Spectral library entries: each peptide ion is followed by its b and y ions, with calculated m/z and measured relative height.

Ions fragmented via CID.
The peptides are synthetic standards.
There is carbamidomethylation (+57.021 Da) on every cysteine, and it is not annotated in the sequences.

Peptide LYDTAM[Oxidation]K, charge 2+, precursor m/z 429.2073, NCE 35
147.113	2	y(1)
277.155	26	b(2)
291.134	1	y(5)++
294.148	1	y(2)
365.185	3	y(3)
372.665	3	y(6)++
392.182	5	b(3)
466.233	7	y(4)
493.229	1	b(4)
564.266	1	b(5)
581.260	100	y(5)
711.302	3	b(6)
744.323	16	y(6)

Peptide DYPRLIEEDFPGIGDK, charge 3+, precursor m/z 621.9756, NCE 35
245.137	1	y(5)++
262.140	1	y(2)
279.098	7	b(2)
293.663	4	y(6)++
319.161	3	y(3)
323.171	1	b(5)++
367.198	2	y(7)++
376.150	1	b(3)
379.713	3	b(6)++
424.711	1	y(8)++
432.245	1	y(4)
444.235	4	b(7)++
489.232	7	y(9)++
489.267	7	y(5)
508.756	5	b(8)++
532.251	2	b(4)
553.754	3	y(10)++
566.269	12	b(9)++
586.320	32	y(6)
610.296	8	y(11)++
639.804	16	b(10)++
645.336	3	b(5)
688.330	2	b(11)++
733.388	8	y(7)
744.888	2	y(13)++
758.420	5	b(6)
793.415	100	y(14)++
801.894	1	b(14)++
848.415	6	y(8)
887.462	3	b(7)
977.457	4	y(9)
1016.505	2	b(8)
1106.500	3	y(10)
1131.532	4	b(9)
1219.584	1	y(11)
1278.600	2	b(10)
1332.668	1	y(12)

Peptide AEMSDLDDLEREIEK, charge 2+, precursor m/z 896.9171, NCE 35
276.155	5	y(2)
332.127	3	b(3)
389.239	6	y(3)
419.159	3	b(4)
458.759	1	y(7)++
516.272	10	y(8)++
518.282	6	y(4)
534.186	8	b(5)
573.786	2	y(9)++
630.328	32	y(10)++
638.280	4	b(11)++
647.271	7	b(6)
674.383	28	y(5)
687.841	8	y(11)++
702.801	8	b(12)++
731.357	24	y(12)++
759.343	3	b(13)++
762.297	13	b(7)
796.877	100	y(13)++
803.426	15	y(6)
823.864	3	b(14)++
861.399	7	y(14)++
877.324	12	b(8)
916.510	49	y(7)
990.408	4	b(9)
1031.537	62	y(8)
1119.451	5	b(10)
1146.564	30	y(9)
1259.648	31	y(10)
1275.552	9	b(11)
1374.675	11	y(11)
1404.595	23	b(12)
1461.707	9	y(12)
1517.679	43	b(13)
1592.747	4	y(13)
1646.721	34	b(14)
1721.790	1	y(14)